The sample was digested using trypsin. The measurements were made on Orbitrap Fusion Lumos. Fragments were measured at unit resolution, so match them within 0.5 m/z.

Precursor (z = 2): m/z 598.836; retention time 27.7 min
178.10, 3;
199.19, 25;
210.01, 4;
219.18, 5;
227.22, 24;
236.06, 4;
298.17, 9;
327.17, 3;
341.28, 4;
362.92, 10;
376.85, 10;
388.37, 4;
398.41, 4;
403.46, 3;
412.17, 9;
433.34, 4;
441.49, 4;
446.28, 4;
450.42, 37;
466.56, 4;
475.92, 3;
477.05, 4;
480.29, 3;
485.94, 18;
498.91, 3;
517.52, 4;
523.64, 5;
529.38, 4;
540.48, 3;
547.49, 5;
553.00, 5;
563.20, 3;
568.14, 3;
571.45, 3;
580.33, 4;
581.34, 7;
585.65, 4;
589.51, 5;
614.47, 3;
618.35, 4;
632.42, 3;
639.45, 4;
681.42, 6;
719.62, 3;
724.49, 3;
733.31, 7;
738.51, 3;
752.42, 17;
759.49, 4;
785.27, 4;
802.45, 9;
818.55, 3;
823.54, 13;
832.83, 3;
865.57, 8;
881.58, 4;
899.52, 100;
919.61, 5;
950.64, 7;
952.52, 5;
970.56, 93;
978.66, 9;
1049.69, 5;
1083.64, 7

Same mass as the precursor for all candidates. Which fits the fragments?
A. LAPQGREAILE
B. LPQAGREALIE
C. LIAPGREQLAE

Which one? C, LIAPGREQLAE. Matching b and y ions: 6 for A, 6 for B and 14 for C.

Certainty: near certain
Matched peaks:
219.18 y2
802.45 y7
899.52 y8
450.42 y8++
970.56 y9
485.94 y9++
1083.64 y10
227.22 b2
298.17 b3
865.57 b8
978.66 b9
1049.69 b10
881.58 y8-H2O
952.52 y9-H2O
199.19 a2
950.64 a9